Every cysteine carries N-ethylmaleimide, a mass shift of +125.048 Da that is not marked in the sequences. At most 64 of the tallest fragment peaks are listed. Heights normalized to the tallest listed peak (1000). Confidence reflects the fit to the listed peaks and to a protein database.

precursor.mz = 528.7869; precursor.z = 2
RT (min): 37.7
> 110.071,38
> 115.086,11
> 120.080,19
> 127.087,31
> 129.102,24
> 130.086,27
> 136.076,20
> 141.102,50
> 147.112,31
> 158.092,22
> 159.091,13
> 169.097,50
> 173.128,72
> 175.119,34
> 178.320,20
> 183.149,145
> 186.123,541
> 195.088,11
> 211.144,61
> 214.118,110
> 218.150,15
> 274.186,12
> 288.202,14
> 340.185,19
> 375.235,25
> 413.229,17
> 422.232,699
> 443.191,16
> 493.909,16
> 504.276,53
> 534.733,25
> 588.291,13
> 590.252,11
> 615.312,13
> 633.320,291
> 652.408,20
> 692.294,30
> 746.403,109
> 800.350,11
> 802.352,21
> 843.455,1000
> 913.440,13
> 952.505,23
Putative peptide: NVPIEETVR
Est. probability: 99%
Calculated mass: 1055.5611 Da; Bond coverage: 7 of 8; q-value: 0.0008; Neutral mass: 1055.559 Da
What each peak is:
175.119: y1
274.186: y2
375.235: y3
504.276: y4
633.320: y5
746.403: y6
843.455: y7
422.232: y7++
214.118: b2
158.092: y1-NH3
615.312: y5-H2O
413.229: y7-H2O++
186.123: a2
183.149: int(PI-CO)
211.144: int(PI)
340.185: int(PIE)

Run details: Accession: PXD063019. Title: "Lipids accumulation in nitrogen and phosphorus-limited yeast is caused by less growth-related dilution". Species listed for the study: Yarrowia lipolytica and Rhodotorula toruloides. Conditions of this sample: strain: IFO0880; material: cells; method: label-free data-dependent acquisition, Orbitrap Fusion Lumos. For digestion, trypsin was used. Tandem mass spectra were obtained by HCD.